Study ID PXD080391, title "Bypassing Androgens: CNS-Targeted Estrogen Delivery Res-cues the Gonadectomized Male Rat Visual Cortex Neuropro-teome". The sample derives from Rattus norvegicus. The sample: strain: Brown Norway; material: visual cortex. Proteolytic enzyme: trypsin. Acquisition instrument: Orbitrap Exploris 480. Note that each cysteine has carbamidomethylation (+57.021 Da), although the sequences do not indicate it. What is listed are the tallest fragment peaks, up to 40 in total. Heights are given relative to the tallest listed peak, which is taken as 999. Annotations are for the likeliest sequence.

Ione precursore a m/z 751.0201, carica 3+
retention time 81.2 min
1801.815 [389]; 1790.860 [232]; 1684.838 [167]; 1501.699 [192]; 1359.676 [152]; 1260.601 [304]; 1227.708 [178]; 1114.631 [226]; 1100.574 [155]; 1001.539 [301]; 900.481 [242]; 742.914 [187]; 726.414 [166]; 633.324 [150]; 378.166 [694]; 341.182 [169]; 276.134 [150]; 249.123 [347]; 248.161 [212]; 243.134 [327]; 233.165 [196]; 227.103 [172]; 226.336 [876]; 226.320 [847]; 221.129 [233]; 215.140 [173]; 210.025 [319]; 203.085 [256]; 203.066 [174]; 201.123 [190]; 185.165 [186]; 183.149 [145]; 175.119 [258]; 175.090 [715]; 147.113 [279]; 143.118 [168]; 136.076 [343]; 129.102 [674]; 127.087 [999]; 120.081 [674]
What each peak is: a2 at 175.090; y1-H2O at 129.102; y10 at 1260.601; y1 at 147.113; b2 at 203.085; y2 at 248.161; y6 at 726.414; y9 at 1100.574; y11 at 1359.676
ID: AMSDDTVTAVCCTLHEVITK, 90%
Modifications: only the fixed ones
Calculated monoisotopic mass: 2250.0330 Da
Precursor error: +2.4 ppm
Explained intensity: 23%